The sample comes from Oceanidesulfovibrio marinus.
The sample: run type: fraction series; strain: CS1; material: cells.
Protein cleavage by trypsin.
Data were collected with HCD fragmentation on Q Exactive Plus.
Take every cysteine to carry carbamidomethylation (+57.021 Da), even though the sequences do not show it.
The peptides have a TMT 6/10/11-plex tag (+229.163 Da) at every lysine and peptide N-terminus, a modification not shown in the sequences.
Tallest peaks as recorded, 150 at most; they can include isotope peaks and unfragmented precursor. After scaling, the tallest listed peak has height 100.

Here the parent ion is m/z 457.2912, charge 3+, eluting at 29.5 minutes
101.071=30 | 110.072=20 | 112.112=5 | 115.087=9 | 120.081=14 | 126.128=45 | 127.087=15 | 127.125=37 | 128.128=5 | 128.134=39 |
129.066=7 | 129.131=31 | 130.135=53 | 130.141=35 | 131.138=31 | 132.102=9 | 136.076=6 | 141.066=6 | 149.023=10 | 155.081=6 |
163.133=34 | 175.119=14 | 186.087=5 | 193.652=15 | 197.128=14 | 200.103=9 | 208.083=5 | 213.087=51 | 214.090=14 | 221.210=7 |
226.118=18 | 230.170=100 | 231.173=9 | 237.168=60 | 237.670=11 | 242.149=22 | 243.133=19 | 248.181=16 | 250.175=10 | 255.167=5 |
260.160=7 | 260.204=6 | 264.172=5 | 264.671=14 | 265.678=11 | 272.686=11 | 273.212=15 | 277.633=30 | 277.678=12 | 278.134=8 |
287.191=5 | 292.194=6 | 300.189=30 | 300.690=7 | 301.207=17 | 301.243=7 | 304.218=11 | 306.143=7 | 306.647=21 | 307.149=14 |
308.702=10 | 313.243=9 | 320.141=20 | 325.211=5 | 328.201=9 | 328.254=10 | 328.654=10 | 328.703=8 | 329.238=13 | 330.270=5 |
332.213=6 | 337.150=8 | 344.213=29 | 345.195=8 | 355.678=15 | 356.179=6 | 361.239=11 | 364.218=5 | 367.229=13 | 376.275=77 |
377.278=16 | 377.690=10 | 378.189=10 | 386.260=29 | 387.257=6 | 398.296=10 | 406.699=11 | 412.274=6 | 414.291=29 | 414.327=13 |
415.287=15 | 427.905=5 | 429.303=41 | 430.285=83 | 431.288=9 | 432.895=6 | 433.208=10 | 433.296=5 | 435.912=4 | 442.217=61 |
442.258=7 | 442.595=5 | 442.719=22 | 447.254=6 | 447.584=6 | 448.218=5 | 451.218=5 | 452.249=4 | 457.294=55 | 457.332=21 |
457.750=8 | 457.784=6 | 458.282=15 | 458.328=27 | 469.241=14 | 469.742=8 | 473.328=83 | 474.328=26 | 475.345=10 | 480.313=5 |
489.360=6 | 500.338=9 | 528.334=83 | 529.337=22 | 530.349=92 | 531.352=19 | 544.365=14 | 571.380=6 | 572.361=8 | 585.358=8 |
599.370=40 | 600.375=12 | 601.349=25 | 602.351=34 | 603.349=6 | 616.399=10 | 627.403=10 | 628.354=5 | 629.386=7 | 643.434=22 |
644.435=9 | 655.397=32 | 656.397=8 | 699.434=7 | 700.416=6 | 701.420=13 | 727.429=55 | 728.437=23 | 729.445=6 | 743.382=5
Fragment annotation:
376.275  y(1)
473.328  y(2)
237.168  y(2)^2
530.349  y(3)
265.678  y(3)^2
643.434  y(4)
301.207  b(1)
414.291  b(2)
528.334  b(3)
599.370  b(4)
727.429  b(5)
273.212  a(1)
500.338  a(3)
571.380  a(4)
699.434  a(5)
101.071  imm(Q)
230.170  tag ion
126.128  reporter
127.125  reporter
128.128  reporter
128.134  reporter
129.131  reporter
130.135  reporter
130.141  reporter
131.138  reporter
231.173  tag ion+i
237.670  y(2)^2+i
377.278  y(1)+i
474.328  y(2)+i
529.337  b(3)+i
531.352  y(3)+i
600.375  b(4)+i
644.435  y(4)+i
728.437  b(5)+i
729.445  b(5)+2i
Possible identities:
1. AINAQLGPK [high]
Calculated monoisotopic mass: 1368.8495 Da
Share of listed intensity explained: 43%
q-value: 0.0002
Observed mass: 1368.852 Da